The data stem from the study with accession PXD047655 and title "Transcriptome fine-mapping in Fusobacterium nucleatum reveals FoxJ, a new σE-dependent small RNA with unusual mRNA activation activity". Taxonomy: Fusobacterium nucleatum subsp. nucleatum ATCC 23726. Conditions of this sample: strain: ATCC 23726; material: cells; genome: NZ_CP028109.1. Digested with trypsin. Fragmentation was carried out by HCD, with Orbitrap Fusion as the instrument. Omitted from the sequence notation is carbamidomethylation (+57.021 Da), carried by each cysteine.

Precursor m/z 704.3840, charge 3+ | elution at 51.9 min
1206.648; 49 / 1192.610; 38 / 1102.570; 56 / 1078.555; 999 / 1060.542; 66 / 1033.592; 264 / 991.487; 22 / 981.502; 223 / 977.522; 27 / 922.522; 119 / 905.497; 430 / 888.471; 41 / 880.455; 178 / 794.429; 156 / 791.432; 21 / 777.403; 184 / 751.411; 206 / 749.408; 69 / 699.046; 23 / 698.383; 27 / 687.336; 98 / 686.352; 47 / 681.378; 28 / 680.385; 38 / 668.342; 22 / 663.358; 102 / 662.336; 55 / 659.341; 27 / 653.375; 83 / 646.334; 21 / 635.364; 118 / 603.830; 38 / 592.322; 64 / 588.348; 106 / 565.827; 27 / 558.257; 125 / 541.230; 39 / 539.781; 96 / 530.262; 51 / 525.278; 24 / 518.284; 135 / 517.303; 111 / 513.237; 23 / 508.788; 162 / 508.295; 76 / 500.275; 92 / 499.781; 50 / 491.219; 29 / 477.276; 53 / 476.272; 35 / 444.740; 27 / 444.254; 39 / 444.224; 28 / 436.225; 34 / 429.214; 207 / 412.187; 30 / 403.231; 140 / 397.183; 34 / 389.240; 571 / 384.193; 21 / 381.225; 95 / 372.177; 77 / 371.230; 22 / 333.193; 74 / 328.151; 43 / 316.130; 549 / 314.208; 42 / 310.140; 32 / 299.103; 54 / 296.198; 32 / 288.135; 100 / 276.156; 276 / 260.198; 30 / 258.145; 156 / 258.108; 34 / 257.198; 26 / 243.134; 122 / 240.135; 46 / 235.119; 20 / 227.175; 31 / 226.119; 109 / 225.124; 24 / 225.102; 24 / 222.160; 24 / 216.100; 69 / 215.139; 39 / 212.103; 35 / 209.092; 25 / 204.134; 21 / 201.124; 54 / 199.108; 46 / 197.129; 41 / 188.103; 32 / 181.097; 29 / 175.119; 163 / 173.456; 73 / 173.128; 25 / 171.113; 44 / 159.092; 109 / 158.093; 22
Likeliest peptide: [Gln->pyro-Glu]-QIRPNANKKPTEYATQLR
Probability: 0.99
Modifications: cyclisation to pyroglutamate on the N-terminus
Chemical formula: C92H151N29O28
Calculated mass: 2110.1283 Da
Mass error: +0.9 ppm
Explained intensity: 47%
Cleavages seen: 12 of 17
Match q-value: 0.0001
Protein's organism: Fusobacterium nucleatum
Peak identities: 1078.56 [y9], 905.50 [b8], 1033.59 [b9], 981.50 [y8], 751.41 [y6], 777.40 [b7], 880.46 [y7], 175.12 [y1], 508.79 [b9-NH3++], 635.36 [a6], 588.35 [y5], 663.36 [b6], 539.78 [y9++], 381.23 [b3], 653.38 [int(PNANKK)], 508.30 [b9-H2O++], 749.41 [a7], 1060.54 [y9-H2O], 592.32 [b5], 1206.65 [y10], 199.11 [int(PT)], 171.11 [int(PT-CO)], 328.15 [int(PTE)], 888.47 [b8-NH3], 197.13 [a2], 603.83 [y10++], 212.10 [int(PN)], 397.18 [int(PNAN)], 310.14 [int(PTE-H2O)], 181.10 [int(PT-H2O)], 444.74 [b8-NH3++], 698.38 [precursor-H2O+++], 565.83 [b10++], 257.20 [int(KK)], 525.28 [int(PNANK)], 225.12 [b2], 158.09 [y1-NH3], 646.33 [b6-NH3]